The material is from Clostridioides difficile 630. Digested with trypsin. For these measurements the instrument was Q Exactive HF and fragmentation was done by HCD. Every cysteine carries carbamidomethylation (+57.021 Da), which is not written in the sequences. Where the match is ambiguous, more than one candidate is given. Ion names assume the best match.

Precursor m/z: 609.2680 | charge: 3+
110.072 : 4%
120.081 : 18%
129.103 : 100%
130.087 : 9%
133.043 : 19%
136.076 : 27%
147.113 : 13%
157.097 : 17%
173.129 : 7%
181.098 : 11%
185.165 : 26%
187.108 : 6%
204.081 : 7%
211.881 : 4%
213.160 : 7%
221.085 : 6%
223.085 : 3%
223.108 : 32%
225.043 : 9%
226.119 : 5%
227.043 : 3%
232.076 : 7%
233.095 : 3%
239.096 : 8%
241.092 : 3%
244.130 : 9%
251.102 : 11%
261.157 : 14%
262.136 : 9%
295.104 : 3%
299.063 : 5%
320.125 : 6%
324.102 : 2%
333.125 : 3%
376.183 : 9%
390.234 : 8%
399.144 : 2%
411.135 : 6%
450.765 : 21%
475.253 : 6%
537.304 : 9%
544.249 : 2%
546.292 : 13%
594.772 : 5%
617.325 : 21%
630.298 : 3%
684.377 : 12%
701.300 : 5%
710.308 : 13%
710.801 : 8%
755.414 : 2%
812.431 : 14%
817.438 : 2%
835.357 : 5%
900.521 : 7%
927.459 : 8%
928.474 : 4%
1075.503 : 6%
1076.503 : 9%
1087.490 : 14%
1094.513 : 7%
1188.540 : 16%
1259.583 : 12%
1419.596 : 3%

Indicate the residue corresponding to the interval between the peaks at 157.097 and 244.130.
The gap amounts to 87.033; the matching residue is serine (S) at residue mass 87.032.

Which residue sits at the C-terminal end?
Lysine [K].

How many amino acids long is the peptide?
Residues: 16.

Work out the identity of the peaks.
147.113 = y1 +K; 262.136 = y2 +D; 390.234 = y3 +K; 537.304 = y4 +F; 684.377 = y5 +F; 755.414 = y6 +A; 812.431 = y7 +G; 927.459 = y8 +D; 1087.490 = y9 +C; 544.249 = y9^2; 1188.540 = y10 +T; 594.772 = y10^2; 1259.583 = y11 +A; 630.298 = y11^2; 1419.596 = y12 +C; 710.308 = y12^2; 835.357 = y14^2 +SY; 157.097 = b2 +GV; 244.130 = b3 +S; 130.087 = y1-NH3; 187.108 = y3-NH3^2; 701.300 = y12-H2O^2; 226.119 = b3-H2O; 129.103 = a2; 204.081 = internal CA-CO; 223.108 = internal SY-CO; 232.076 = internal CA; 233.095 = internal SY-H2O; 251.102 = internal SY; 324.102 = internal YC; 333.125 = internal CAT; 411.135 = internal SYC; 120.081 = imm(F); 133.043 = imm(C(cam)); 136.076 = imm(Y)

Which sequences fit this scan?
* GVSYCATCDGAFFKDK (prob. 0.99)

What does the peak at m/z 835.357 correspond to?
m/z 835.357 = y14^2; the last 14 residues (SYCATCDGAFFKDK), charge 2+.